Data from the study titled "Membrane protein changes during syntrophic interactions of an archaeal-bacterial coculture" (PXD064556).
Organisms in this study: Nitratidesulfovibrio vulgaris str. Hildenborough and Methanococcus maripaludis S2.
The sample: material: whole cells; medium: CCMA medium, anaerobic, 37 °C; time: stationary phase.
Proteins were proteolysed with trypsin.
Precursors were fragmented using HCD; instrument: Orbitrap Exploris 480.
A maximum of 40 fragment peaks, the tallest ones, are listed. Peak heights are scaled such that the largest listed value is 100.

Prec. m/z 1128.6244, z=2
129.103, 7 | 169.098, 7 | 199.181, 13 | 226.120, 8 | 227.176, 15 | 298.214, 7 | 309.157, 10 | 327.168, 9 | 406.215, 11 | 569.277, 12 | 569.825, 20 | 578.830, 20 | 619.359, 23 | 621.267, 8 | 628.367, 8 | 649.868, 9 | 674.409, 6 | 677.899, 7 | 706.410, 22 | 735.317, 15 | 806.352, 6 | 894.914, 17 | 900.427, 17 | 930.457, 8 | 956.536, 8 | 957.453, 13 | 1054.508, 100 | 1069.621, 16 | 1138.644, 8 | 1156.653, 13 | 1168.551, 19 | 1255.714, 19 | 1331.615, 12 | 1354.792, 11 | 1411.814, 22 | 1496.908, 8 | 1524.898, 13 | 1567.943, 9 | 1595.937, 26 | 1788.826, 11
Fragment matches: 129.103 is y1-H2O
Putative IDs: {"LKIAFIVDTPESEYYGIAVK": "low"}
Observed mass: 2255.234 Da
Likely co-fragmented peptide: LLAYGRPNAISVVGIAPAGTMYNPGPSFYMQK (3+, m/z 1128.59): 227.176 is b2, 298.214 is b3, 406.215 is y3, 569.277 is y4, 900.427 is y7, 956.536 is b9, 957.453 is y8, 1054.508 is y9, 1069.621 is b10, 1156.653 is b11, 1168.551 is y10, 1255.714 is b12, 1331.615 is y11, 1354.792 is b13, 1411.814 is b14, 1524.898 is b15, 1595.937 is b16